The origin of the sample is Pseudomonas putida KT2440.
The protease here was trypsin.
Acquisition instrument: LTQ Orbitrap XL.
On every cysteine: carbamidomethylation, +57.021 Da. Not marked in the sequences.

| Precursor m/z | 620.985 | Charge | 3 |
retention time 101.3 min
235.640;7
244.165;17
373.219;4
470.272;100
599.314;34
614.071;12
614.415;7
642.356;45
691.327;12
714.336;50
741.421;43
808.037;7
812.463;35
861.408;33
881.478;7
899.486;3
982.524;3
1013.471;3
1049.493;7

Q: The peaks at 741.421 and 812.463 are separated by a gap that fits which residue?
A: The interval measures 71.042 and matches alanine (A), residue mass 71.037.

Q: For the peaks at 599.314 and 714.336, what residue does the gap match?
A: The gap amounts to 115.022; the matching residue is aspartate (D) at residue mass 115.027.

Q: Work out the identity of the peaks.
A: y3 +PTR (373.219), y4 +P (470.272), y4++ (235.640), y5 +E (599.314), y6 +D (714.336), y7 +F (861.408), y9 +ST (1049.493), b6 (642.356), b7 +V (741.421), b8 +A (812.463), b9 +S (899.486), b9-H2O (881.478), b10-H2O (982.524)

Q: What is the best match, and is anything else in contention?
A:
- TVRGEVVASTFDEPPTR (prob. 99%)